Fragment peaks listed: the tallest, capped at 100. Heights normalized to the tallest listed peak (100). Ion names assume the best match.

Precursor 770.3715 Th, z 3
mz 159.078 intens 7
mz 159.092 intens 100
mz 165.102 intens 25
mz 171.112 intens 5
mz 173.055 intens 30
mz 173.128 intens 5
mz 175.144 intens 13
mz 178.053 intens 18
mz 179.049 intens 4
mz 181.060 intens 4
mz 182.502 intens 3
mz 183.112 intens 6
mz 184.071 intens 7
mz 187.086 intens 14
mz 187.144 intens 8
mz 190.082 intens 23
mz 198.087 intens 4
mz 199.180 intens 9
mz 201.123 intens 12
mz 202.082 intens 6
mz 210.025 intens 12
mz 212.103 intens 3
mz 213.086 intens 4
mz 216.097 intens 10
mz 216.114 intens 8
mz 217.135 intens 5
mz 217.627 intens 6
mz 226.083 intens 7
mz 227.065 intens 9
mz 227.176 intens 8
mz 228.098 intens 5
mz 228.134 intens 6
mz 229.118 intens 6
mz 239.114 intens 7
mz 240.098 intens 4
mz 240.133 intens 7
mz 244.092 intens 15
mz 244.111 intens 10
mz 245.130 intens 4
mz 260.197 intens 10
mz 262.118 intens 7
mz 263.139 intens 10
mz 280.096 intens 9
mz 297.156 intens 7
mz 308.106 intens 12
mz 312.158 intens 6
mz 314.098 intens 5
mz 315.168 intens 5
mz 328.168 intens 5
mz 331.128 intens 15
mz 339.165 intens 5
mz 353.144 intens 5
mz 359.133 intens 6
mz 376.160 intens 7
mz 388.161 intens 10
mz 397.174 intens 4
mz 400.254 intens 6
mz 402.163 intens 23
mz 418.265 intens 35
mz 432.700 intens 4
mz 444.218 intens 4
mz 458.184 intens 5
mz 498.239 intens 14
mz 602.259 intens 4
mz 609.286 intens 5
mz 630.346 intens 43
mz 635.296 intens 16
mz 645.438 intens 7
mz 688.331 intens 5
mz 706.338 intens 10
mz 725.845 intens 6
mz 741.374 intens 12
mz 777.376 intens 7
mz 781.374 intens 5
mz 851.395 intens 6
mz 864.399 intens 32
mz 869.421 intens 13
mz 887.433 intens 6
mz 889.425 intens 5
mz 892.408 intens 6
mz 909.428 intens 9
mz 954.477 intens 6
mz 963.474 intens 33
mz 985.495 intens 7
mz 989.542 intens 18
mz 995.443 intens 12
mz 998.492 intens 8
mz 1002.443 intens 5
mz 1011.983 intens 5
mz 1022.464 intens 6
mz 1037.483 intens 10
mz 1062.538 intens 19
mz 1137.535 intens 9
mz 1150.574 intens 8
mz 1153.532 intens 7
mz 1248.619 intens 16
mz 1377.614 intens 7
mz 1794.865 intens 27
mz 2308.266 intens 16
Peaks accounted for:
159.092,immonium W
630.346,y6
418.265,y4
1794.865,y16
402.163,b4
869.421,y15^2
201.123,y4-NH3^2
260.197,y2
1037.483,y9
909.428,y8
1150.574,y10
297.156,int SLN-H2O
159.078,b2
954.477,y17^2
892.408,y8-NH3
400.254,y4-H2O
725.845,y12^2
315.168,int SLN
1011.983,y18^2
781.374,y7
889.425,y16-NH3^2
Interpretation: ASQDIGSSLNWLQQEPDGTIK and a sodium ion in place of a proton (+21.982 Da), position not fixed by the fragments (prob. 90%)
Measured neutral mass: 2308.093 Da

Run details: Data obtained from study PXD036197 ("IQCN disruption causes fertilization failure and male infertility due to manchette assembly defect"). The material is from Mus musculus. Sample details: strain: C57BL/6J; material: testis; time: 8 weeks of age; extract: calmodulin immunoprecipitation eluate. The proteins had been digested by trypsin. The data come from Q Exactive HF. Note that fragments of known charge are reported as if singly charged.